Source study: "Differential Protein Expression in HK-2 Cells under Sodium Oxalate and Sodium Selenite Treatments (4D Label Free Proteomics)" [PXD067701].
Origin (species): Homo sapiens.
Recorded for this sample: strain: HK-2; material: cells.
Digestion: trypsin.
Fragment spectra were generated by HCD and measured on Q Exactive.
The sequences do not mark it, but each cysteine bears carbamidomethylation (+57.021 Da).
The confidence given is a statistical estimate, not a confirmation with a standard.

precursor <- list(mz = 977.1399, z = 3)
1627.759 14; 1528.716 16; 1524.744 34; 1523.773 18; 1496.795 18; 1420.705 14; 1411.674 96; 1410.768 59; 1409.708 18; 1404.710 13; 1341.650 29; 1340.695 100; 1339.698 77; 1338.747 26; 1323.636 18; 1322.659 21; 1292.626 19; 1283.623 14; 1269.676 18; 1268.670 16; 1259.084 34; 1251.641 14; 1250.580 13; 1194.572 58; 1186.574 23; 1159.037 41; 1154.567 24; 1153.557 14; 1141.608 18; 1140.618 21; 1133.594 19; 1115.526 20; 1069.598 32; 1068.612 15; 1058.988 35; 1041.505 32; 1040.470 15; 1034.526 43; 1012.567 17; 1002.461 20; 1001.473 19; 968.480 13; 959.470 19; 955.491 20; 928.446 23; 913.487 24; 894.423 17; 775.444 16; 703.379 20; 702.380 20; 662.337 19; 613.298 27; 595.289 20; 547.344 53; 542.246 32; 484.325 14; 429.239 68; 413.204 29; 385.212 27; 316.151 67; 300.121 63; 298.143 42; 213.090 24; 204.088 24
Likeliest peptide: SPDLEASLDTLENNCHVGSDIDFRPK (fairly high, 90%)
Mods: only the fixed ones | Elemental formula: C123H193N35O46S | Precursor mass error: +14.3 ppm | Intensity explained: 30% | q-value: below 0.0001 | Organism: Homo sapiens | Order not shown by the fragments: S1-D3, T10-L11, E12-H16, G18-D20, I21-D22, F23-K26
Peak annotations: 300.121 b_3+, 316.151 internal SLD, 413.204 b_4+, 542.246 b_5+, 547.344 y_4+, 775.444 y_6+, 894.423 y_15++, 1001.473 y_17++, 1034.526 y_9+, 1058.988 y_18++, 1115.526 y_19++, 1133.594 y_10+, 1159.037 y_20++, 1194.572 y_21++, 1250.580 y_22-NH3++, 1259.084 y_22++